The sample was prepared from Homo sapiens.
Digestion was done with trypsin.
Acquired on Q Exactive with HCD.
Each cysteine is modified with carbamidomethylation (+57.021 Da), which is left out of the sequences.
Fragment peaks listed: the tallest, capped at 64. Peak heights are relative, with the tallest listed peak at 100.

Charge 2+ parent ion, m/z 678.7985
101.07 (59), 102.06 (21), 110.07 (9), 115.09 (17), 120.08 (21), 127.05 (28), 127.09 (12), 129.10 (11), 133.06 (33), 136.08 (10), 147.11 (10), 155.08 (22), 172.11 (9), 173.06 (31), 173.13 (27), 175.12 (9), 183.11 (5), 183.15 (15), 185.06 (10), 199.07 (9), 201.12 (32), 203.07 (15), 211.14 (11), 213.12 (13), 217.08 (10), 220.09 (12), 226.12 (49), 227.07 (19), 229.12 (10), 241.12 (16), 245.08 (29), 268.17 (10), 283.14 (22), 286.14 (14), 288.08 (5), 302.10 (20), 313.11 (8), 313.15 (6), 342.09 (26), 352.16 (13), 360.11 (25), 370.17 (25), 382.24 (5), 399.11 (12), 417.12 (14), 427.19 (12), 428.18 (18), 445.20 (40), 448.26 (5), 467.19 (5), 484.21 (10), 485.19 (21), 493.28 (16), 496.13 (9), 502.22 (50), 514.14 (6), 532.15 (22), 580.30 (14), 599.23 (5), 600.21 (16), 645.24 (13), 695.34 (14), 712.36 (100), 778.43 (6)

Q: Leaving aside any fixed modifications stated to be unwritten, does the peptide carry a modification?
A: No modifications to list.

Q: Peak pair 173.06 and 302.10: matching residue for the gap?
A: The residue mass of glutamate (E) is 129.04, which matches the gap of 129.04.

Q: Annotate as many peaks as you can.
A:
101.07: imm Q
102.06: imm E
133.06: y1
173.06: b2
203.07: y2-NH3
220.09: y2
268.17: internal PLG
283.14: internal GPQ
302.10: b3
313.15: internal PQS
342.09: internal DED-H2O
360.11: internal DED
370.17: internal GPQS
399.11: b4-H2O
417.12: b4
427.19: y4-H2O
428.18: y4-NH3
445.20: y4
484.21: y5-H2O
485.19: y5-NH3
493.28: internal PLGPQ
502.22: y5
514.14: b5-H2O
532.15: b5
645.24: b6
695.34: y7-NH3
712.36: y7

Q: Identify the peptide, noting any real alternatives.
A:
1) GDEDDIPLGPQSN	near certain, 99%

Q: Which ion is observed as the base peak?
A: Ion y7 is the peak at m/z 712.36: the last 7 residues (PLGPQSN), charge 1+.

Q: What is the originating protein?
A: Probable ATP-dependent RNA helicase DDX41 (DDX41, Q9UJV9), residues 72 to 84.

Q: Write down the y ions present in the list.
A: y1, y2, y4, y5 and y7.